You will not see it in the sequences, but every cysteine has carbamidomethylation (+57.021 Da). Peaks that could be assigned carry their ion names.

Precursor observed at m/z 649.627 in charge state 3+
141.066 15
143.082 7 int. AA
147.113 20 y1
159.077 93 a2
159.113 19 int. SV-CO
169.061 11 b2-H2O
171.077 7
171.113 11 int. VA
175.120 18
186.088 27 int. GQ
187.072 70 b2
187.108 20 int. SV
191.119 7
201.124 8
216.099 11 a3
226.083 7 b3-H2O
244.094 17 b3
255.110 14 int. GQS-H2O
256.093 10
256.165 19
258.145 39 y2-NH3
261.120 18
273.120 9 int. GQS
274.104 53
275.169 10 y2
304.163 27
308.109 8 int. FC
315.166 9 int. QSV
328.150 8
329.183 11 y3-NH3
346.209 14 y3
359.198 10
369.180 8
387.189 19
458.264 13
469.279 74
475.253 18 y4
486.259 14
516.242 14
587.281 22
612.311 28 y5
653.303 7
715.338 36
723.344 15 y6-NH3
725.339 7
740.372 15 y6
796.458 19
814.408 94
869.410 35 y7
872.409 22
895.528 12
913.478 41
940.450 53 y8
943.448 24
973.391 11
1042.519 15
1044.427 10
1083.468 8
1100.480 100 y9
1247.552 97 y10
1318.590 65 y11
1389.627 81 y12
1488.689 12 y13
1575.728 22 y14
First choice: DAGQSVAAFCAEQHEAQK [very high, 99%]
Modified residues: only the fixed ones
Formula: C80H123N25O30S
Theoretical neutral mass: 1945.8588 Da
Explained intensity: 59%
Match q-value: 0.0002
Species: Streptomyces rimosus
Residues whose order the peaks leave open: D1-A2

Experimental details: Taxon: Streptomyces rimosus subsp. rimosus. Sample details: material: cells. Digested with trypsin. The measurements were made on Q Exactive HF. Charge deconvolution was applied to those fragments whose charge was readable.